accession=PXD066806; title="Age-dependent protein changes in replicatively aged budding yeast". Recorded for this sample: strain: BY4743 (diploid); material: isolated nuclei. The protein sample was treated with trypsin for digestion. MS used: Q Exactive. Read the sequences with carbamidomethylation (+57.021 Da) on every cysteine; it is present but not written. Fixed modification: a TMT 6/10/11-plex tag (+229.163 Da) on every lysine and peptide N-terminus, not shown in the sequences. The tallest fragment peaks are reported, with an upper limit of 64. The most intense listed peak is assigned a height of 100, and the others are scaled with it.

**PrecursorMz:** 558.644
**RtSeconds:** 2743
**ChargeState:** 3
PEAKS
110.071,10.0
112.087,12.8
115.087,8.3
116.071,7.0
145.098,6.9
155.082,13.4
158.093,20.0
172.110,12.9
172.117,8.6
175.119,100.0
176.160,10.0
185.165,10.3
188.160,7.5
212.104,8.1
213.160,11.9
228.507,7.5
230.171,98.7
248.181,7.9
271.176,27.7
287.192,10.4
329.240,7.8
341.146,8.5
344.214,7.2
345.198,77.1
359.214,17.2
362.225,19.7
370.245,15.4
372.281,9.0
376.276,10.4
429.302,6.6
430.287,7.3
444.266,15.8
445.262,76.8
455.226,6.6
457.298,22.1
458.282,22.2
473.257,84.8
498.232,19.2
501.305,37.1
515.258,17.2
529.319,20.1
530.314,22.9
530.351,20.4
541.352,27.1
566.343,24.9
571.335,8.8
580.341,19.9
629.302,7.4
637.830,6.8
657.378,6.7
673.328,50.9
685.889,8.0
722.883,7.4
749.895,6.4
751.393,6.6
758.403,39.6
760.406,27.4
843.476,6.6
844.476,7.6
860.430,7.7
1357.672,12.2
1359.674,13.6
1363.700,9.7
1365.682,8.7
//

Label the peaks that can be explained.
y(1) +R = 175.119; y(5) = 515.258; y(7) +GT = 673.328; y(10)++ +KED = 637.830; b(1) +G = 287.192; b(5)++ = 501.305; b(7)++ +GT = 580.341; b(9)++ +PG = 657.378; b(10)++ +G = 685.889; y(1)-NH3 = 158.093; y(5)-NH3 = 498.232; b(7)-H2O++ = 571.335; a(2) = 372.281; PGG internal = 212.104; PGGE internal = 341.146; immonium R-NH3 = 112.087; intact tag = 230.171

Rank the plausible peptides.
GIKEDGTPGGER
Estimated confidence: 98%

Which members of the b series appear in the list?
b1, b5, b7, b9 and b10.

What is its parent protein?
Glutamine--tRNA ligase (GLN4, P13188), residues 358 to 369.

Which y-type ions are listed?
y1, y5, y7 and y10.